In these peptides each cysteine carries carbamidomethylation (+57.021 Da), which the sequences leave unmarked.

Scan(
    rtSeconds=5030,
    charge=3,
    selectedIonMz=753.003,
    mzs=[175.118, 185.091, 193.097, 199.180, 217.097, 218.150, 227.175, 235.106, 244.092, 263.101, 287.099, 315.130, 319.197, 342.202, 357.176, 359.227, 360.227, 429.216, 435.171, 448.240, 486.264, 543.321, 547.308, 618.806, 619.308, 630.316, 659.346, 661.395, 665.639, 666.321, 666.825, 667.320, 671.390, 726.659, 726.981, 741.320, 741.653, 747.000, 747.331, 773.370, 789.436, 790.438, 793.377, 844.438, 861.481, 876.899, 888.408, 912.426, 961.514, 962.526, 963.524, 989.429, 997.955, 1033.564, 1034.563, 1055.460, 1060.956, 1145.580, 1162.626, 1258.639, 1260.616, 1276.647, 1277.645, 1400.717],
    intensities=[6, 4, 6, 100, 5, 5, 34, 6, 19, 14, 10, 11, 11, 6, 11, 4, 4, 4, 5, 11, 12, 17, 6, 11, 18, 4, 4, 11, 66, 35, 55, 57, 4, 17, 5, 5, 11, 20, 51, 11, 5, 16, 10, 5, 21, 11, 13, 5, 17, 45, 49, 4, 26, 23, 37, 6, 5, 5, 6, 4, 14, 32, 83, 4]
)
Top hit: FDGNACVLLNNNSEQPIGTR and a calcium ion in place of two protons (+37.947 Da), position not fixed by the fragments
Estimated probability: 40%
Alternative assignments: n/a
Ion assignments:
175.118: y1 +R
543.321: y5
671.390: y6 +Q
876.899: y15++
912.426: y16++ +A
997.955: y18++ +GN
665.639: y18+++
1055.460: y19++ +D
263.101: b2 +FD
989.429: y18-NH3++
235.106: a2
747.000: precursor-H2O+++
747.331: precursor-NH3+++

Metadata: Species in the dataset: Escherichia coli and Bacillus subtilis subsp. subtilis 6051-HGW. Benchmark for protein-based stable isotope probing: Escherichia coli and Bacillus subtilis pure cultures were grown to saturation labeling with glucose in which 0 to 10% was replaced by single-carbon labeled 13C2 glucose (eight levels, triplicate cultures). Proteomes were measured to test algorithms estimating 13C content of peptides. Sample details: strain: K12; material: cells; medium: M9 minimal medium with glucose; treatment: glucose-2-13C labeling; dose: 0% 13C2 glucose (natural abundance). Protease: trypsin. The instrument was Q Exactive Plus, and the fragmentation method was HCD.